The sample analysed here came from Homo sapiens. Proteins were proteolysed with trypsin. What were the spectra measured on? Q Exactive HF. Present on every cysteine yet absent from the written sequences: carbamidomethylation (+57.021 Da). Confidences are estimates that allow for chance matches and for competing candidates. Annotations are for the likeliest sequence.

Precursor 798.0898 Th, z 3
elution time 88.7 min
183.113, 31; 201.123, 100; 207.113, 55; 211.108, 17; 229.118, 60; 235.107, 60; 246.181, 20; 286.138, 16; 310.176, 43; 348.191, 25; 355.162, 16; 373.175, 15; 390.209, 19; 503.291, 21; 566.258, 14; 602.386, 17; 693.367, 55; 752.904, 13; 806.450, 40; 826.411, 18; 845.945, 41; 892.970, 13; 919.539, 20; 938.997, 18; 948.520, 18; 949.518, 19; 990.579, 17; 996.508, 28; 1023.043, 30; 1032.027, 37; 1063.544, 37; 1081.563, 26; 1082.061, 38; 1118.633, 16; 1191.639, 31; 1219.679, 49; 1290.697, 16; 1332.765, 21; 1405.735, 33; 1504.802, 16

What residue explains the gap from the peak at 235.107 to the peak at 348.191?
Here the gap is 113.084, a match for leucine or isoleucine (L/I) with its residue mass of 113.084.

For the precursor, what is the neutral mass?
2391.248 Da, from (m/z − 1.00728) × 3.

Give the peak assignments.
a2+ = 207.11 | b2+ = 235.11 | b3+ = 348.19 | y3+ = 390.21 | y4+ = 503.29 | y5+ = 693.37 | y6+ = 806.45 | y15++ = 892.97 | y7+ = 919.54 | y16++ = 949.52 | y8+ = 990.58 | y17++ = 1023.04 | y9+ = 1118.63 | y10+ = 1219.68 | y11+ = 1332.77

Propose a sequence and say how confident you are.
AYIFIDEAHITQALIW[Trp->Kynurenin]LSQR
Confidence: 0.90

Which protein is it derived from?
Alpha-2-macroglobulin (A2M, P01023), residues 1054 to 1073.